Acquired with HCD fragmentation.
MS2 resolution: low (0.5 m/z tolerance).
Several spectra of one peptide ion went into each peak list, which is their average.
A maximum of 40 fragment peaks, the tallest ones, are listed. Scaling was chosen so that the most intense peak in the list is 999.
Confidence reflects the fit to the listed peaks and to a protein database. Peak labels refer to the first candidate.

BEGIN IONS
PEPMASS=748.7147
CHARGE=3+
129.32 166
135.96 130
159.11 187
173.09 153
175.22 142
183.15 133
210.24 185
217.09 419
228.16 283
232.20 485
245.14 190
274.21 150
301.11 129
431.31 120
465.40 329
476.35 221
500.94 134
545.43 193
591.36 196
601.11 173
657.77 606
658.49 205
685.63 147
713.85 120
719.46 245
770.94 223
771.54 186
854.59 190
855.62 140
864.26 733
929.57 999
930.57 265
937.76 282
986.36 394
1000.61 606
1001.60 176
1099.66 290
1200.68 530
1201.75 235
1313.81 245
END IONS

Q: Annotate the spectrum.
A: 175.22 is y1+ +R; 232.20 is y2+ +G; 476.35 is y4+ +ED; 591.36 is y5+ +D; 719.46 is y6+ +K; 929.57 is y8+ +PI; 465.40 is y8++; 1000.61 is y9+ +A; 500.94 is y9++; 1099.66 is y10+ +V; 1200.68 is y11+ +T; 601.11 is y11++; 1313.81 is y12+ +L; 713.85 is y13++ +L; 770.94 is y14++ +N; 864.26 is y15++ +W; 937.76 is y16++ +F; 986.36 is y17++ +P; 173.09 is b2+ +DG; 274.21 is b3+ +T; 658.49 is b12++; 657.77 is y12++ or y17+++; 159.11 is imm. W; 930.57 is y8+ isotope; 1001.60 is y9+ isotope; 1201.75 is y11+ isotope

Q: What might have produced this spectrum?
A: DGTPFWNLLTVAPIKDEDGR
Chance of being right: 0.99